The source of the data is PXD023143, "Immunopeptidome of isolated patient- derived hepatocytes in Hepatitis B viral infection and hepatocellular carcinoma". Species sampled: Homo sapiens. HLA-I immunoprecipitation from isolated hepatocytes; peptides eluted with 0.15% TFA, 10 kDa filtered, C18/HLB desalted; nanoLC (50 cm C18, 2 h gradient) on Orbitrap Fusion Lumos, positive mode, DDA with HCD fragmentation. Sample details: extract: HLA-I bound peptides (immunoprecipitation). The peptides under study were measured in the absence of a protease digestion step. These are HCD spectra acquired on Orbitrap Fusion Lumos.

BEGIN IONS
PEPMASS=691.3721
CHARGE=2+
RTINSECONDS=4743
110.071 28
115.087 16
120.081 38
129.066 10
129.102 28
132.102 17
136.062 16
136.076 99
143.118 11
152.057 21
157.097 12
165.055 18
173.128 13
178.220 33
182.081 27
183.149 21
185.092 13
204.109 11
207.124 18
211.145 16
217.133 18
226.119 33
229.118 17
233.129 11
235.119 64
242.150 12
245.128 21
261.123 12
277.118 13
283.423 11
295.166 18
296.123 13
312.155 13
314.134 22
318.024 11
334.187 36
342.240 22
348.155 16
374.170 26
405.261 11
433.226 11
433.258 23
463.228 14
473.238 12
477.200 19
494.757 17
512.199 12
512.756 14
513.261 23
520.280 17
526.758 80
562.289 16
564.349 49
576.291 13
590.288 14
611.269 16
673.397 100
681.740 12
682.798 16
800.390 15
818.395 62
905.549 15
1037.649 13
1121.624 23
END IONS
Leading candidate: YPSEILDPHVVL
Confidence in the match: almost certain, 98%
Mods: none | Elemental formula: C65H100N14O19 | Bond coverage: 8 of 11 | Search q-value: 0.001 | Species: Homo sapiens | Order not fixed by the main ion series: Y1-P2, L6-D7, P8-H9
Interpreted peaks: 110.071 is immonium H; 132.102 is y1; 136.076 is immonium Y; 233.129 is a2; 261.123 is b2; 296.123 is int(PSE-H2O); 314.134 is int(PSE); 334.187 is int(PHV); 348.155 is b3; 433.258 is int(PHVV); 463.228 is int(LDPH); 477.200 is b4; 526.758 is b9++; 562.289 is a5; 564.349 is y5; 576.291 is b10++; 590.288 is b5; 800.390 is b7-H2O; 818.395 is b7; 905.549 is y8; 1121.624 is y10